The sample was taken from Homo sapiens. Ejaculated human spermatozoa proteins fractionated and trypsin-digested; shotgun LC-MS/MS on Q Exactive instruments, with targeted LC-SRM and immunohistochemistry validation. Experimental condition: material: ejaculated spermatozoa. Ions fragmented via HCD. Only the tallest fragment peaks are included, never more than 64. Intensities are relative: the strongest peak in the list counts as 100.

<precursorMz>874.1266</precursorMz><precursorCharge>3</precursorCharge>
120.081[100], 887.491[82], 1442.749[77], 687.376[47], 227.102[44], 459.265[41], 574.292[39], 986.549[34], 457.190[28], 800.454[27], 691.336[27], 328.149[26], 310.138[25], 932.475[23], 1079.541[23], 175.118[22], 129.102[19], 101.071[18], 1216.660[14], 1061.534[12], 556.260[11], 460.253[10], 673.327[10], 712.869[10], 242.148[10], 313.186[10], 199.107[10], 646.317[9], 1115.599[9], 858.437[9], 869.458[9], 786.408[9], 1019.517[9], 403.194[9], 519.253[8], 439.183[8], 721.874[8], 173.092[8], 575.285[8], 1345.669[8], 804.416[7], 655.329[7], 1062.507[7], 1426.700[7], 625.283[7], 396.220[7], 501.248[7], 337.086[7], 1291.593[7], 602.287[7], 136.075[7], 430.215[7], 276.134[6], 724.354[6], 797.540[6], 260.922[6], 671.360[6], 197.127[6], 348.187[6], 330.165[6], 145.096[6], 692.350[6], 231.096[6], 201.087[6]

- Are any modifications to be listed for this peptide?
  Yes, list deamidation on Q15.

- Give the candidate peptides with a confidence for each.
  TATFAQALQFVPETQ(+0.98)VSLLDNGLR
Est. probability: 99%
Other candidates: none

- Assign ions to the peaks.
  120.08 imm. F, 887.49 y8, 1442.75 y13, 687.38 y6, 227.10 internal-PE, 459.27 y4, 574.29 y5, 986.55 y9, 457.19 internal-PETQ(+0.98), 800.45 y7, 691.34 b7, 328.15 internal-PET, 310.14 internal-PET-H2O, 932.48 b9, 1079.54 b10, 175.12 y1, 101.07 imm. Q, 1216.66 y11, 1061.53 b10-H2O, 556.26 internal-PETQ(+0.98)V, 460.25 internal-ALQF, 673.33 b7-H2O, 712.87 y13-H2O++, 242.15 internal-LQ, 313.19 internal-QAL, 199.11 internal-PE-CO, 1115.60 y10, 786.41 b8-H2O, 403.19 b4-H2O, 721.87 y13++, 173.09 b2, 1345.67 y12, 804.42 b8, 1062.51 b10-NH3, 602.29 b6-H2O, 276.13 internal-QF, 197.13 internal-VP, 330.17 internal-TQ(+0.98)V, 145.10 a2, 231.10 internal-ET